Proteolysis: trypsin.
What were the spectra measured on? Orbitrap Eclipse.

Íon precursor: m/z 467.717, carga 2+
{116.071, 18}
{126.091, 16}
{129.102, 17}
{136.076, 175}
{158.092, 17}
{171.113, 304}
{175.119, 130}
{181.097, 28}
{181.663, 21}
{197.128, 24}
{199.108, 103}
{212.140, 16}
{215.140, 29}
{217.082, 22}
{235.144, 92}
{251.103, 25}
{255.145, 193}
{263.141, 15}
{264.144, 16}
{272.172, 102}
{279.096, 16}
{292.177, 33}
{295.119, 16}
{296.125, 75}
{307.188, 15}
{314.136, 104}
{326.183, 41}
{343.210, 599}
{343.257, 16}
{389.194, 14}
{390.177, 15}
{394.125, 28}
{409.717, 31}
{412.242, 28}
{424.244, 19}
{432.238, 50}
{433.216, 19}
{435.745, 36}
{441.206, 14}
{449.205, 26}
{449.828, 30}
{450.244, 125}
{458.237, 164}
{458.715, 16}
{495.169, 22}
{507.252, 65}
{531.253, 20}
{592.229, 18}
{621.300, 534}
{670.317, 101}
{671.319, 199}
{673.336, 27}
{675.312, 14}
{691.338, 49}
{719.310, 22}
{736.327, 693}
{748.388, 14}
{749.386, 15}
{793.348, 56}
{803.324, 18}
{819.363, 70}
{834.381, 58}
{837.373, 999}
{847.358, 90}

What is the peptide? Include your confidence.
PTDYDAPR [0.99]

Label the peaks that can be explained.
m/z 175.119: y1
m/z 272.172: y2
m/z 343.210: y3
m/z 458.237: y4
m/z 621.300: y5
m/z 736.327: y6
m/z 837.373: y7
m/z 199.108: b2
m/z 314.136: b3
m/z 592.229: b5
m/z 158.092: y1-NH3
m/z 255.145: y2-NH3
m/z 326.183: y3-NH3
m/z 441.206: y4-NH3
m/z 819.363: y7-H2O
m/z 181.097: b2-H2O
m/z 296.125: b3-H2O
m/z 171.113: a2
m/z 458.715: precursor-H2O 2+
m/z 217.082: internal TD
m/z 251.103: internal DY-CO
m/z 279.096: internal DY
m/z 394.125: internal DYD
m/z 136.076: imm. Y